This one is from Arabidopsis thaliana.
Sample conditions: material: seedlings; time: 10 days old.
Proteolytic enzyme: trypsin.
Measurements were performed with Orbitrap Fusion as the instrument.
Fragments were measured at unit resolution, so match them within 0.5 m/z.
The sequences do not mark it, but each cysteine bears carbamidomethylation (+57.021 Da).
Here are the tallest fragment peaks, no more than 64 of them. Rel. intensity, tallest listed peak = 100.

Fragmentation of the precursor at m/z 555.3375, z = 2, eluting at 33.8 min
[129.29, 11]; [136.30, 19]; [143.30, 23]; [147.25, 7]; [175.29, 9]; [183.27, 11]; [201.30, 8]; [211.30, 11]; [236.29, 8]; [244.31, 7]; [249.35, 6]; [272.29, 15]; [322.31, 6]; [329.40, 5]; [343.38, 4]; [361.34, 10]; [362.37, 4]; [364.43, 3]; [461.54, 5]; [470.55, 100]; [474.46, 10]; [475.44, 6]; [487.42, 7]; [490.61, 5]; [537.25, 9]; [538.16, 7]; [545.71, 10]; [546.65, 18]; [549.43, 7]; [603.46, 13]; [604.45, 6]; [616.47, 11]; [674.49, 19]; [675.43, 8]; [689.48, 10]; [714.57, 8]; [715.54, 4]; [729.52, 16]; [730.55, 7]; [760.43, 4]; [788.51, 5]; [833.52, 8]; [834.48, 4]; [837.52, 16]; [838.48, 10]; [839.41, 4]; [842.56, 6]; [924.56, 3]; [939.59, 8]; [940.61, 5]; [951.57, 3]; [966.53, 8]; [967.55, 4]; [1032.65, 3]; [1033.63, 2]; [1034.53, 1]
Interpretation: GIPLLESRPK (confidence 99%)
Modifications: none | Formula: C50H88N14O14 | Calculated mass: 1108.6604 Da | Error: +0.0 ppm
What each peak is:
mz,ion
470.55,y8^2
143.30,a2
546.65,precursor-H2O^2
729.52,y6
129.29,y1-H2O
616.47,y5
939.59,y8
147.25,y1
244.31,y2
730.55,y6 iso1
487.42,y4
842.56,y7
940.61,y8 iso1